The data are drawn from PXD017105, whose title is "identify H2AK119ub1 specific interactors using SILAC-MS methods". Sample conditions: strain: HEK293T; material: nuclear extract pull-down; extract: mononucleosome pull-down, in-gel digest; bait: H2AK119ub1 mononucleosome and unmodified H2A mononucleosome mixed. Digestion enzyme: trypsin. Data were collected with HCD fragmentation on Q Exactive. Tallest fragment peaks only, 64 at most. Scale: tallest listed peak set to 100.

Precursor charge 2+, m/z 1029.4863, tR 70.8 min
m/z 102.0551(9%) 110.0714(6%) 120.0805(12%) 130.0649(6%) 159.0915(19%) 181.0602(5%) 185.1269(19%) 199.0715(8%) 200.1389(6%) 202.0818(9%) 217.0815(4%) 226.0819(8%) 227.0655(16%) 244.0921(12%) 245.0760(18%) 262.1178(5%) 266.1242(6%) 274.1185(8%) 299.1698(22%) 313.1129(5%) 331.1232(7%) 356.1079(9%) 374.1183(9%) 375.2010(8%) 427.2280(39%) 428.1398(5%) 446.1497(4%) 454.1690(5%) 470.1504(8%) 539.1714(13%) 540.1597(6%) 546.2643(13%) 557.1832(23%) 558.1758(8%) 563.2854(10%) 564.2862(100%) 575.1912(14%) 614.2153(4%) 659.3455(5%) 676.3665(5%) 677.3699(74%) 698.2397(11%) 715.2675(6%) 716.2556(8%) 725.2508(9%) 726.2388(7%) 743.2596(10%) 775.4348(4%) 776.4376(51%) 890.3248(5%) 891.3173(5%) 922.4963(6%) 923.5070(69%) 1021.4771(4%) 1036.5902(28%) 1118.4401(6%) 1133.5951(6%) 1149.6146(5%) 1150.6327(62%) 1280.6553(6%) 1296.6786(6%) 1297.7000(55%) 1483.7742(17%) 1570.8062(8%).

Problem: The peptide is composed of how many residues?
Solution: The peptide has 16 residues.

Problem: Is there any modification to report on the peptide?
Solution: Yes. To be listed: a heavy SILAC label on R16.

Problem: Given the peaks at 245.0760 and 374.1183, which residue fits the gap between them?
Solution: gap=129.0423; residue=glutamate (E); residue mass=129.0426

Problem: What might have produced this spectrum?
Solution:
1) EDENSWFNLFVIHQNR[Label:13C(6)15N(4)], 99%

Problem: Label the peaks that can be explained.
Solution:
102.0551,a1
110.0714,immonium H
120.0805,immonium F
159.0915,immonium W
185.1269,y1
202.0818,int NS
217.0815,a2
226.0819,int EN-H2O
227.0655,b2-H2O
244.0921,int EN
245.0760,b2
262.1178,int FN
266.1242,int HQ
274.1185,int SW
299.1698,y2
313.1129,int ENS-H2O
331.1232,int ENS
356.1079,b3-H2O
374.1183,b3
375.2010,int FNL
427.2280,y3
446.1497,int DENS
470.1504,b4-H2O
557.1832,b5-H2O
564.2862,y4
575.1912,b5
677.3699,y5
743.2596,b6-H2O
776.4376,y6
890.3248,b7-H2O
891.3173,b7-NH3
923.5070,y7
1036.5902,y8
1118.4401,b9-NH3
1150.6327,y9
1297.7000,y10
1483.7742,y11
1570.8062,y12

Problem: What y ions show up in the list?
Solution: y1, y2, y3, y4, y5, y6, y7, y8, y9, y10, y11 and y12.

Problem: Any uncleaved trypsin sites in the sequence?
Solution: None were missed.